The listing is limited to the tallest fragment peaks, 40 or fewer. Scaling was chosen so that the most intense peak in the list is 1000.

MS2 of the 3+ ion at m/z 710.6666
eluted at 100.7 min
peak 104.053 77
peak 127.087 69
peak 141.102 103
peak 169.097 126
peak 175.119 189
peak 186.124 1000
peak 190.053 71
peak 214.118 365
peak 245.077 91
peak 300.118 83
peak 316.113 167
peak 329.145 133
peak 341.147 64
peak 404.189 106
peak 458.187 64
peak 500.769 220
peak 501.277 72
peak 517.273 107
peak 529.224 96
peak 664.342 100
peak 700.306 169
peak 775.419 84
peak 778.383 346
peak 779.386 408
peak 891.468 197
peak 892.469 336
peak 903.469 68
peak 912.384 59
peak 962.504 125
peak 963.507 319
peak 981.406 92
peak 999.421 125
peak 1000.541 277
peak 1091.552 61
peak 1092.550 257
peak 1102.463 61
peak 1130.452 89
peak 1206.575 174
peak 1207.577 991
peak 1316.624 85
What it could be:
1. (ac)-M(ox)ERPQPDSMPQDLSEALK [probable]
Modified residues: acetylation on the N-terminus and oxidation on M1; Elemental formula: C88H144N24O33S2; Share of listed intensity explained: 18%; Cleavages seen: 7 of 17; Observed mass: 2128.978 Da; Residues whose order the peaks leave open: E2-Q5, P6-D7, D12-K18
Fragment assignments: imm(M) = 104.053; b1 = 190.053; y9^2 = 500.769; b5 = 700.306; y7 = 775.419; y8 = 903.469; b7 = 912.384; b8-18 = 981.406; b8 = 999.421; y9 = 1000.541; a9 = 1102.463; b9 = 1130.452
Likely also present: NVDEAINFINDR [z=2] - y1 = 175.119; b2 = 214.118; b3 = 329.145; y3 = 404.189; b4 = 458.187; y4 = 517.273; b5 = 529.224; y5 = 664.342; y6 = 778.383; y7 = 891.468; y8 = 962.504; y9 = 1091.552; y10 = 1206.575

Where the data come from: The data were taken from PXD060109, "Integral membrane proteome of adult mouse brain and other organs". The sample is from Mus musculus. Sample details: genotype: wild type; material: spleen; extract: integral membrane fraction (carbonate-extracted); time: adult. Cleaved with trypsin.